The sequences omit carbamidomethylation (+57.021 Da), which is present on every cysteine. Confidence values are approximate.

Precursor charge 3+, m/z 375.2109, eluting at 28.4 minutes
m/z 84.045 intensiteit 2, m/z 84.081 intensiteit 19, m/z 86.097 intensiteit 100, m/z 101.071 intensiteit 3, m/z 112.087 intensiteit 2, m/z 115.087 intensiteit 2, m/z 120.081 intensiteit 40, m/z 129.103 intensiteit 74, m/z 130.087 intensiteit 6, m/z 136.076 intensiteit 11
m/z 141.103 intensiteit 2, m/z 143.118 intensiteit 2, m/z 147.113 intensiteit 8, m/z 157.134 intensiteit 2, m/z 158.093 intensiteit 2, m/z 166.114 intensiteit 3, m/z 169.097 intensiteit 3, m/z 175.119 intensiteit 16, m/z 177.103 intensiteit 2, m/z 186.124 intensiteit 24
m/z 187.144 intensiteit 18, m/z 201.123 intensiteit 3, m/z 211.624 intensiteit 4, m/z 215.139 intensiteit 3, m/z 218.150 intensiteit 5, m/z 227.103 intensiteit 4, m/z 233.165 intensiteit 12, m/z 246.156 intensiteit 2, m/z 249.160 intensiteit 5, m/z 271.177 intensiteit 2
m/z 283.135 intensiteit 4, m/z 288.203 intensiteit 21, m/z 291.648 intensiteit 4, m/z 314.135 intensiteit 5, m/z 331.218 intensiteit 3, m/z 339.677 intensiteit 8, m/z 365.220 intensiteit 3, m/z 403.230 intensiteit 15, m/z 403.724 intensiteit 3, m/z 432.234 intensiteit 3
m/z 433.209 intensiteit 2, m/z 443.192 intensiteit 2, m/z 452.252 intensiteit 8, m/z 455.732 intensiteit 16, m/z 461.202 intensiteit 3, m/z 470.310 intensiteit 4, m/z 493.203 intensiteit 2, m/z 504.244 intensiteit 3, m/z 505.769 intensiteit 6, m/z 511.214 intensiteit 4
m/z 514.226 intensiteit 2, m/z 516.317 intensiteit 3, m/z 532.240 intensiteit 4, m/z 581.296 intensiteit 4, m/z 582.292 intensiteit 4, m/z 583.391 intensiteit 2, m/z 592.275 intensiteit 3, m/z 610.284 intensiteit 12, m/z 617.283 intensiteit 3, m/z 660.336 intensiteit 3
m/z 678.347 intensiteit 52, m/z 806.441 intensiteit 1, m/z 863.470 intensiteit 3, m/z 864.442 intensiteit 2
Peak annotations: {"y1": 147.113, "y2": 218.150, "y3": 365.220, "y4": 452.252, "y5": 581.296, "y6": 678.347, "y6++": 339.677, "y7": 806.441, "y7++": 403.724, "y8": 863.470, "y8++": 432.234, "y9++": 505.769, "y1-H2O": 129.103, "y1-NH3": 130.087, "y2-NH3": 201.123, "y6-H2O": 660.336, "a2": 233.165, "internal-GK": 186.124, "internal-PE": 227.103, "internal-PES": 314.135, "internal-PESF": 461.202, "internal-PESFA": 532.240, "immonium E-H2O": 84.045, "immonium K-NH3": 84.081, "immonium L/I": 86.097, "immonium F": 120.081}
Best hit: LFGKPESFAK
ID confidence: high, 99%
Modified residues: none | Molecular formula: C54H82N12O14 | Precursor error: +3.1 ppm | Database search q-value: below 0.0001

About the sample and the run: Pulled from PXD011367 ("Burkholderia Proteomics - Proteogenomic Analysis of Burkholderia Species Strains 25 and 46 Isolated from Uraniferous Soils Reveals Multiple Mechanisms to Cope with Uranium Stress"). Derived from Burkholderia sp. H5.7(2011). The sample: strain: SRS-46; genome: SAMN08567954; material: cells; treatment: untreated (no uranium); dose: 0 µM uranium; time: 1 day; medium: 4 M medium with 0.04% yeast extract. Proteolysis: trypsin. Recorded on Q Exactive.